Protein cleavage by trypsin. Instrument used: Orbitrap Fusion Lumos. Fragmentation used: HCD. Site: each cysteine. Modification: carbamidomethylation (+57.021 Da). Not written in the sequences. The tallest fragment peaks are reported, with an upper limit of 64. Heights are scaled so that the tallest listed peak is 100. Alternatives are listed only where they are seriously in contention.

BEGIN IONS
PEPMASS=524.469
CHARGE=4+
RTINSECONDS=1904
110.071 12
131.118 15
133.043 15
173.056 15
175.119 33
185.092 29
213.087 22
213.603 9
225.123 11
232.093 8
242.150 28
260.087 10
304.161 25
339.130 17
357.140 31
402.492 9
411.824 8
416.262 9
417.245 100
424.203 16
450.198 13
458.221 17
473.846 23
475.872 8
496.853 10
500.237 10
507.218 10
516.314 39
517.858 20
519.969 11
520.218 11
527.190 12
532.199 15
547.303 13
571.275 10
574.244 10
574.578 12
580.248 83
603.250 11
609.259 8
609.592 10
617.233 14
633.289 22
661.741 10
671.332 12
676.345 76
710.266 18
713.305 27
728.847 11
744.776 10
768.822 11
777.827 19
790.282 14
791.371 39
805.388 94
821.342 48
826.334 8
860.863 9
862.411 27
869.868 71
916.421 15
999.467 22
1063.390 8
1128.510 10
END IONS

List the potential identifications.
PDGSPSECHEHADCVLER [confident, 99%]

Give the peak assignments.
417.25 → y(3)
580.25 → y(14)+++
676.35 → y(5)
869.87 → y(14)++
821.34 → y(13)++
516.31 → y(4)
791.37 → y(6)
175.12 → y(1)
357.14 → b(4)
185.09 → a(2)
862.41 → y(7)
713.31 → y(11)++
304.16 → y(2)
473.85 → b(13)+++
999.47 → y(8)
213.09 → b(2)
633.29 → y(10)++
777.83 → y(12)++
710.27 → b(13)++
339.13 → b(4)-H2O
173.06 → int. DG
133.04 → immonium C(cam)
617.23 → b(11)++
790.28 → b(14)++
110.07 → immonium H
527.19 → b(14)+++
768.82 → y(12)-H2O++
520.22 → p-NH3++++
519.97 → p-H2O++++
609.59 → y(15)+++ M+1
1128.51 → y(9)
260.09 → int. DGS
500.24 → y(8)++
860.86 → y(14)-H2O++
475.87 → y(11)+++
609.26 → y(15)+++
411.82 → b(11)+++

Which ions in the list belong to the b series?
b2, b4, b11, b13 and b14.

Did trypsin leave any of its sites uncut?
No site was missed.

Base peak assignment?
Identity of m/z 417.245: y(3) - the last 3 residues (LER), charge 1+.